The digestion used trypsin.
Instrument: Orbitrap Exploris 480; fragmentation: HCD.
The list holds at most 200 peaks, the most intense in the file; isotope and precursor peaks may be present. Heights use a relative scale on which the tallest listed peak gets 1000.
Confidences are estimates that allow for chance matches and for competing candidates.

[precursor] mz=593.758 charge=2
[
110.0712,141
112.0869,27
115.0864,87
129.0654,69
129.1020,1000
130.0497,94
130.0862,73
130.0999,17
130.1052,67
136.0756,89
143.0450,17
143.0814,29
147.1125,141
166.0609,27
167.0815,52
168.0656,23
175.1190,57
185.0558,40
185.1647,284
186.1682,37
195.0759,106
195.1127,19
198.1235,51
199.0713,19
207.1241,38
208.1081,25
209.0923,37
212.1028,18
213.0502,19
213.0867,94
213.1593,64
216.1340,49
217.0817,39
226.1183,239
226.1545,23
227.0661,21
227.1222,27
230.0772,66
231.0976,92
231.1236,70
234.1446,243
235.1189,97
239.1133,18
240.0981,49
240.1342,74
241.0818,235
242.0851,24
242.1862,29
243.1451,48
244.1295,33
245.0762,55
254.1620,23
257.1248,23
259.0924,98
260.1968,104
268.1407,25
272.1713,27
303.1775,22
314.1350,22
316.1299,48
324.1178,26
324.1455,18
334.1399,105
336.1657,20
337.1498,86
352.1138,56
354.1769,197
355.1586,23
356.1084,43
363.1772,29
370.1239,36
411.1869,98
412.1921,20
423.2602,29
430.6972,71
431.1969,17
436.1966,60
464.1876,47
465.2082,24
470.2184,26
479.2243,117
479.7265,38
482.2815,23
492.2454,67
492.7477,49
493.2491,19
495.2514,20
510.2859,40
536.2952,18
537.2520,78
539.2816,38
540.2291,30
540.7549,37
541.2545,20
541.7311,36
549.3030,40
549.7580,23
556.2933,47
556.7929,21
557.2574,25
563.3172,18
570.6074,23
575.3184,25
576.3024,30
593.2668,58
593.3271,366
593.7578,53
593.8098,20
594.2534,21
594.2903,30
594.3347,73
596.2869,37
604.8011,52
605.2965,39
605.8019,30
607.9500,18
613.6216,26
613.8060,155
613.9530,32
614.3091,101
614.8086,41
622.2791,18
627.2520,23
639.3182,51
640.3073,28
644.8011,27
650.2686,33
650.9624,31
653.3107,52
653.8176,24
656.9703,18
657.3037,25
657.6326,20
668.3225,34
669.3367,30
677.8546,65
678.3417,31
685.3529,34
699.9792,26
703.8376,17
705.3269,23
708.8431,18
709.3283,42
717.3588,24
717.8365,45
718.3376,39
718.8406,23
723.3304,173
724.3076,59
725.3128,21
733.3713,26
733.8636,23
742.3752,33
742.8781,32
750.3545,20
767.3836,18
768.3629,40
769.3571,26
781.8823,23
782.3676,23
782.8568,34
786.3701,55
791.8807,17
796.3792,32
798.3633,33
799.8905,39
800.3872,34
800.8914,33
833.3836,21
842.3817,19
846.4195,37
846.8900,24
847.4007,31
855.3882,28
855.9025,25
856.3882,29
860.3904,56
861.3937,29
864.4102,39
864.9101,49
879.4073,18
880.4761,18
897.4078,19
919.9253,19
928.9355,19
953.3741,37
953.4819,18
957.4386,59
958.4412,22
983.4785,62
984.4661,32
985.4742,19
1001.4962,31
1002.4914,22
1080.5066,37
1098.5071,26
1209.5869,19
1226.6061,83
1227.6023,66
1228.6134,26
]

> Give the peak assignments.
147.1125 [y1 +K], 234.1446 [y2 +S], 537.2520 [y5 +TSD], 723.3304 [y6 +W], 860.3904 [y7 +H], 430.6972 [y7++], 957.4386 [y8 +P], 479.2243 [y8++], 230.0772 [b2 +DN], 464.1876 [b4 +PH], 650.2686 [b5 +W], 953.3741 [b8 +TSD], 129.1020 [y1-H2O], 130.0862 [y1-NH3], 216.1340 [y2-H2O], 705.3269 [y6-H2O], 842.3817 [y7-H2O], 470.2184 [y8-H2O++], 213.0502 [b2-NH3], 436.1966 [a4], 593.7578 [prec++], 110.0712 [H immonium], 431.1969 [y7++ 13C], 479.7265 [y8++ 13C], 861.3937 [y7 13C], 958.4412 [y8 13C]

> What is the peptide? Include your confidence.
* DNPHWTSDSK	0.99

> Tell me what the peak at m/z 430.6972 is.
m/z 430.6972: y7++, the last 7 residues (HWTSDSK), charge 2+.

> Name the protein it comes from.
Seed linoleate 13S-lipoxygenase-1 (LOX1.1, P08170, Glycine max), residues 768 to 777; number of other genes with the same peptide: 7.

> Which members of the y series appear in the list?
y1, y2, y5, y6, y7 and y8.

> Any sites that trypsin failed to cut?
No.